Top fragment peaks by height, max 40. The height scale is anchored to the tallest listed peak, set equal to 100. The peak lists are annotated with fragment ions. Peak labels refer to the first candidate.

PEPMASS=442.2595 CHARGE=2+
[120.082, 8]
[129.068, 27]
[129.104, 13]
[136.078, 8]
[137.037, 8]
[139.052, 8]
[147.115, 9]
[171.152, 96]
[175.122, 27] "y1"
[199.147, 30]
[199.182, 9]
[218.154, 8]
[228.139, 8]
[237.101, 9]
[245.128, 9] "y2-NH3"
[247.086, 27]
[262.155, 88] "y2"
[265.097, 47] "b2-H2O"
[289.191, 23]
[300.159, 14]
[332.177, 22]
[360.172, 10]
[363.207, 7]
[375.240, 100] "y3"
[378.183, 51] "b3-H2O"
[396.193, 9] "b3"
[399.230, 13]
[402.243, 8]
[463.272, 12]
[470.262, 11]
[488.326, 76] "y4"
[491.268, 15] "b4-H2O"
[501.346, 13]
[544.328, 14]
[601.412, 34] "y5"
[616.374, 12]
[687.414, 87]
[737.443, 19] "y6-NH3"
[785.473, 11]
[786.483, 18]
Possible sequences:
- EH(+15.99)ILLSR	medium

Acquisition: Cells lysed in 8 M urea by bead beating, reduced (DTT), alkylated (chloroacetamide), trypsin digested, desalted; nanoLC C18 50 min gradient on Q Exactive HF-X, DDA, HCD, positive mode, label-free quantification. Sample conditions: material: bacterial cells; medium: meat simulation medium; time: exponential growth phase. The digesting enzyme was trypsin. The mass spectrometer used was Q Exactive HF-X, with HCD as the fragmentation method.